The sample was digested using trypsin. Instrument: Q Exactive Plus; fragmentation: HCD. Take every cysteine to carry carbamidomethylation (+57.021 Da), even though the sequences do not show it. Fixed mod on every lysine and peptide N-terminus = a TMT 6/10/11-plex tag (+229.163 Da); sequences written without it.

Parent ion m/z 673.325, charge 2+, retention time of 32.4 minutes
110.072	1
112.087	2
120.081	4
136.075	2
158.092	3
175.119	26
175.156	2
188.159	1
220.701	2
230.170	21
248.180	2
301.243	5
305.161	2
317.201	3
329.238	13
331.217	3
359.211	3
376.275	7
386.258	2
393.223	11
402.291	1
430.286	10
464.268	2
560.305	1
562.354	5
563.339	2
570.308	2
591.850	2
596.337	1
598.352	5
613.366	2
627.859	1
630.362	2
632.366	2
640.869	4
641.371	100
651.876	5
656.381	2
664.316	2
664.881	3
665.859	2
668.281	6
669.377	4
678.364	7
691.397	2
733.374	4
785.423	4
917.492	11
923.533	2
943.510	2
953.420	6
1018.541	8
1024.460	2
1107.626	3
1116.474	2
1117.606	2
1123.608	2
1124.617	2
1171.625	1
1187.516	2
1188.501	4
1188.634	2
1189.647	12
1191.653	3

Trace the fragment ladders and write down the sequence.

Neutral mass 1344.635 Da (precursor m/z 673.325, 2+).

The y ions, taken from the C-terminus, build up from water plus a proton (19.018):
y1 175.119: +156.101 = R
y3 393.223: +218.104 = a gap that may be A + F (this step gives no order)
y5 668.281: +275.058 = a gap that may be C(+57.02) + D (this step gives no order)
Step from the last y ion to MH+: 677.36 = unidentified residues

The b ions, taken from the N-terminus, build up from a proton (1.007):
b1 317.201: +316.194 = S with the terminal +229.16
b2 464.268: +147.067 = F
b3 563.339: +99.071 = V
b4 678.364: +115.025 = D
b6 953.420: +275.056 = a gap that may be C(+57.02) + D (this step gives no order)
b7 1024.460: +71.040 = A
Mass difference, last b ion to MH+ minus H2O: 303.17 = a gap that may be F + R (this step gives no order)

The complement of y 175.119 lies 147.07 from b 1024.460: F

Together the steps give SFVD{275.056}AFR, with each open stretch written as its mass.

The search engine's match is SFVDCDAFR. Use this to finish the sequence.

275.056 Da is C(+57.02)D, whose residues add up to 275.058.
Whole peptide: calculated 1344.634 Da, measured 1344.635.

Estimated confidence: 99%
Interpreted peaks: 112.087: immonium R-NH3, 120.081: immonium F, 158.092: y1-NH3+, 175.119: y1+, 230.170: tag ion, 305.161: y2-NH3+, 317.201: b1+, 393.223: y3+, 464.268: b2+, 563.339: b3+, 664.316: prec-H2O++, 668.281: y5+, 678.364: b4+, 953.420: b6+, 1024.460: b7+